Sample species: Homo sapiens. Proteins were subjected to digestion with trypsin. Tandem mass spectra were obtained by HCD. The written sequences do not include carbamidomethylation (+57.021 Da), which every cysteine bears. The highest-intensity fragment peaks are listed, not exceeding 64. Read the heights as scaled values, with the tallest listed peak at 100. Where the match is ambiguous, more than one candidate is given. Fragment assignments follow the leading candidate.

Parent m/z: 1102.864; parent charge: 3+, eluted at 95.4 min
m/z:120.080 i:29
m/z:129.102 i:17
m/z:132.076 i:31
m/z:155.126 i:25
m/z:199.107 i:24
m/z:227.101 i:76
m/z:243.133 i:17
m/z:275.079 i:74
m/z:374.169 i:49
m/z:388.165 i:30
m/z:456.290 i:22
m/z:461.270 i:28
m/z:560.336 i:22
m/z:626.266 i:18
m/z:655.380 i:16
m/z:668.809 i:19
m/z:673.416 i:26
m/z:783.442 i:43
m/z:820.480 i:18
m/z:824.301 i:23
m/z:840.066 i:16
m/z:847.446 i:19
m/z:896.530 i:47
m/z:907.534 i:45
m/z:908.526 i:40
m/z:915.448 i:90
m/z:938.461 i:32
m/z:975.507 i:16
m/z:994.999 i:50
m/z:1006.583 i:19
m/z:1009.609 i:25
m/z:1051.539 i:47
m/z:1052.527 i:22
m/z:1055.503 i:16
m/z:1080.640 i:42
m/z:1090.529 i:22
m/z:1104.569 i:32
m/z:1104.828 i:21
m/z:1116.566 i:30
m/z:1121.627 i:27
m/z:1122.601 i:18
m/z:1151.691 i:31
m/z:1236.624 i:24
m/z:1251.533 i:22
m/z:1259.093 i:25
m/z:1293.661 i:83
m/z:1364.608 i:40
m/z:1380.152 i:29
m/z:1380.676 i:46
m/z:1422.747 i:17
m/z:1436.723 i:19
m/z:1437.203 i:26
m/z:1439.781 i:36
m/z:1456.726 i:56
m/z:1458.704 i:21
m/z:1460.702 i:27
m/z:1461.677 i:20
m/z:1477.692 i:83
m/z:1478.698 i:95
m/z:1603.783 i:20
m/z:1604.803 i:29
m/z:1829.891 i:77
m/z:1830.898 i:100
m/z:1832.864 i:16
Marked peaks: y4 (461.270), y5 +V (560.336), y6 +L (673.416), y7 +F (820.480), y8 +S (907.534), y9 +V (1006.583), y10 +D (1121.627), y11 +D (1236.624), y12 +G (1293.661), y13 +Y (1456.726), y14 +F (1603.783), y16 +PE (1829.891), y16 2+ (915.448), b2 +NC (275.079), b3 +L (388.165), b11 (1251.533), b11 2+ (626.266), b12 +L (1364.608), b13 +I (1477.692), y1-H2O (129.102), y10-NH3 (1104.569), b16-H2O (1832.864), internal PEF (374.169), immonium F (120.080), b13 M+1 (1478.698), y16 M+1 (1830.898)
Putative peptide: NCLDGATDFKELIPEFYGDDVSFLVNSLK
Confidence: 0.99
Modifications: only the fixed ones; Chemical formula: C149H224N34O49S; Cleavages seen: 16 of 28; From protein: Protein FAN (NSMAF, Q92636); Species: Homo sapiens; Measured neutral mass: 3305.570 Da; Order taken from the database: N1-C2, D4-E11, P14-E15, N26-K29